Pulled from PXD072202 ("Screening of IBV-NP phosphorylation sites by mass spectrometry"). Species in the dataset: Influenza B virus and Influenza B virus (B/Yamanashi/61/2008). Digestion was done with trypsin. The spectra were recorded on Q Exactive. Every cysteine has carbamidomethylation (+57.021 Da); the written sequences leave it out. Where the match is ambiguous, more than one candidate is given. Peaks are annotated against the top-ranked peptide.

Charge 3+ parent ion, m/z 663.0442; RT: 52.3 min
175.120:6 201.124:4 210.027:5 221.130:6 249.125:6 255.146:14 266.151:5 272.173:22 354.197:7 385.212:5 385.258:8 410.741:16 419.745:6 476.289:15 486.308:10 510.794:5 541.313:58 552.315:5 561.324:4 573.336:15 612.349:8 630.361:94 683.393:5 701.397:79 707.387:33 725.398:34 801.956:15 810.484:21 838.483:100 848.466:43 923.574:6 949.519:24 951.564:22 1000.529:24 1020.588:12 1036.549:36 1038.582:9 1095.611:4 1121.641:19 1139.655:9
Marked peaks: y1 at 175.120, y2 at 272.173, y3 at 385.258, y4 at 486.308, y5 at 573.336, y6 at 630.361, y7 at 701.397, y8 at 848.466, y9 at 949.519, y10 at 1036.549, b5 at 541.313, b7 at 725.398, b8 at 838.483, b8++ at 419.745, b9 at 951.564, b9++ at 476.289, b11 at 1139.655, y2-NH3 at 255.146, y6-H2O at 612.349, y7-H2O at 683.393, b7-H2O at 707.387, b7-H2O++ at 354.197, b8-H2O++ at 410.741, b10-H2O at 1020.588, b10-H2O++ at 510.794, b11-H2O at 1121.641, b11-H2O++ at 561.324, a8 at 810.484, a9 at 923.574, int SL at 201.124, int TF-CO at 221.130, int TF at 249.125, int VGLD at 385.212
Match: RVGLDPSLISTFAGSTIPR (confidence 50%) / RVGLDPSLISTFAGSTLPR (confidence 50%)
The sequence fits with Ile and with Leu.